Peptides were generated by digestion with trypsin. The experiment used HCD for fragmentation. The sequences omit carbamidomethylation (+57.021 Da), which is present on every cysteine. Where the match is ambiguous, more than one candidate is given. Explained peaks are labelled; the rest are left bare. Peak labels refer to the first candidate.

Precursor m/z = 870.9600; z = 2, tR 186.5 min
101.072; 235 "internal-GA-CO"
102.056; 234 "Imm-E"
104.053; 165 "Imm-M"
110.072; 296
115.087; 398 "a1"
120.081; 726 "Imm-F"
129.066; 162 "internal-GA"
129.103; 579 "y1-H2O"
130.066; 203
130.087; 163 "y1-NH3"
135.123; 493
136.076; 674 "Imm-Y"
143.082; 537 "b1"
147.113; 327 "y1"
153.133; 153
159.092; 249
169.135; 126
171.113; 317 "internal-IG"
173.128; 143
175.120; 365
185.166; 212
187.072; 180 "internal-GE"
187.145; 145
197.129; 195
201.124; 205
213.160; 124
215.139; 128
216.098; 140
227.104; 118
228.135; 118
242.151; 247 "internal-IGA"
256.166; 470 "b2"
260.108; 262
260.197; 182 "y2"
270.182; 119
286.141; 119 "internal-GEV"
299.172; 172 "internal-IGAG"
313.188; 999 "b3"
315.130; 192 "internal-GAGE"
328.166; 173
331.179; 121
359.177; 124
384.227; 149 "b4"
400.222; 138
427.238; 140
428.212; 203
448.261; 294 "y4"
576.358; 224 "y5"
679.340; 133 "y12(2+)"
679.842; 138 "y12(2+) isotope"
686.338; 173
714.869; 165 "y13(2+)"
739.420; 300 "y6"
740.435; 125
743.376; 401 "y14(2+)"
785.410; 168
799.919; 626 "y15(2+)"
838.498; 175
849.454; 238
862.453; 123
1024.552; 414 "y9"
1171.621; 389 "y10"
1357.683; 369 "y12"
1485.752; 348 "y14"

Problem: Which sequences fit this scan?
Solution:
- [Carbamyl]-VIGAGEFGEVYKGMLK, probability 0.90